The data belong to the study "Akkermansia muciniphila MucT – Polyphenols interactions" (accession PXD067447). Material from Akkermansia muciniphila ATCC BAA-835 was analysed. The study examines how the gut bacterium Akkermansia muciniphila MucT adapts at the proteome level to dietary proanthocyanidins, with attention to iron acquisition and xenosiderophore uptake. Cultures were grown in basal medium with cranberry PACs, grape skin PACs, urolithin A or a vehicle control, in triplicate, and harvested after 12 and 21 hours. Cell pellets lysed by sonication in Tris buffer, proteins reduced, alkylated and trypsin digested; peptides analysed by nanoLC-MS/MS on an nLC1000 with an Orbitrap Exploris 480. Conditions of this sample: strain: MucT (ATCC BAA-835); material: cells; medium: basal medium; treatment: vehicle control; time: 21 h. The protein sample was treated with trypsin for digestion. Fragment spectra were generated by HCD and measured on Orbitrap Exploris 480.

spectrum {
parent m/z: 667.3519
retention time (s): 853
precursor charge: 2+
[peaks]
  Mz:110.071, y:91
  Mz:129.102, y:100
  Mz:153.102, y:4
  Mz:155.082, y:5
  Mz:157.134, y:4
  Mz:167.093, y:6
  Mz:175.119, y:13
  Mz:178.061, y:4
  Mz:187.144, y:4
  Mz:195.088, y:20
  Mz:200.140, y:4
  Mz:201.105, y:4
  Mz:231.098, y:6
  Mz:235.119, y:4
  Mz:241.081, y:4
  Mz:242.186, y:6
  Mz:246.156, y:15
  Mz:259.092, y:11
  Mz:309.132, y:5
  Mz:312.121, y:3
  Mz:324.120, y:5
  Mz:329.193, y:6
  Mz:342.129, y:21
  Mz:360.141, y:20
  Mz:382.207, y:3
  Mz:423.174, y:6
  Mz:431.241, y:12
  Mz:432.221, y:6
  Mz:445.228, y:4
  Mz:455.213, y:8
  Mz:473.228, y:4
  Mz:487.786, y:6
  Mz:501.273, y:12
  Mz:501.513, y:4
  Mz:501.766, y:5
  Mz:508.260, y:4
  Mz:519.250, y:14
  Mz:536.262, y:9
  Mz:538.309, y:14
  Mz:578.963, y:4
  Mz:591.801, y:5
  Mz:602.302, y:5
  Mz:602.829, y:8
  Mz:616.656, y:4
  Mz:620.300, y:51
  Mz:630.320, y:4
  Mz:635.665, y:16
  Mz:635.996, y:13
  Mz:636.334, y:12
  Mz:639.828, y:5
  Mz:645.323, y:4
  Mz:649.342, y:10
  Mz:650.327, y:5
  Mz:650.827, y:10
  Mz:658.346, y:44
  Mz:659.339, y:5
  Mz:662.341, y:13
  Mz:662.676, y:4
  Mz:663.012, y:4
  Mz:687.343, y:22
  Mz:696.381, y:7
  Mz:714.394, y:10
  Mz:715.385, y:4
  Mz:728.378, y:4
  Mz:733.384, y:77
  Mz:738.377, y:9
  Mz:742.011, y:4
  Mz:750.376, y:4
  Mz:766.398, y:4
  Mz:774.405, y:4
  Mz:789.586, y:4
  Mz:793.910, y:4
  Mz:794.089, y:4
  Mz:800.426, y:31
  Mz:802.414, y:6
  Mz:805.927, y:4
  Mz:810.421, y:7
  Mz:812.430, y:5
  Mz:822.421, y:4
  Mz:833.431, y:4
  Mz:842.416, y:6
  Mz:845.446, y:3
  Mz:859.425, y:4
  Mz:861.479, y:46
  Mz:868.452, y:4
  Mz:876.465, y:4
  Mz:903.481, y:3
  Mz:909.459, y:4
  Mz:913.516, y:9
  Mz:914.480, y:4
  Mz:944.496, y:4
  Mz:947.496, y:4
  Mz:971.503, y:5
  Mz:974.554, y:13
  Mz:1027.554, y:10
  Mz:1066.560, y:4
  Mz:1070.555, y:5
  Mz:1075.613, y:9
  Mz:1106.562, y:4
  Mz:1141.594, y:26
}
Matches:
- EETLKLTSGEAR	0.99
PTMs: none
Chemical formula: C55H96N16O22
Precursor mass error: +0.6 ppm
Explained intensity: 40%
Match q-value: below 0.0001
Protein: ATP:guanido phosphotransferase (Amuc_0058, B2ULB5)
Protein positions: 50-61
Residues the ladder does not order: G9-E10
Annotation: 175.119 is y(1), 246.156 is y(2), 432.221 is y(4), 519.250 is y(5), 620.300 is y(6), 733.384 is y(7), 861.479 is y(8), 431.241 is y(8)²⁺, 974.554 is y(9), 487.786 is y(9)²⁺, 1075.613 is y(10), 538.309 is y(10)²⁺, 602.829 is y(11)²⁺, 259.092 is b(2), 360.141 is b(3), 473.228 is b(4), 714.394 is b(6), 241.081 is b(2)-H2O, 342.129 is b(3)-H2O, 455.213 is b(4)-H2O, 536.262 is b(10)-NH3²⁺, 231.098 is a(2), 445.228 is a(4), 658.346 is parent-H2O²⁺, 242.186 is internal LK
Probably co-isolated: GHNNILGETAPGR (2+), giving 195.088 is b(2), 309.132 is b(3), 329.193 is y(3), 423.174 is b(4), 630.320 is y(6), 649.342 is b(6), 687.343 is y(7), 800.426 is y(8), 913.516 is y(9), 1027.554 is y(10), 1141.594 is y(11)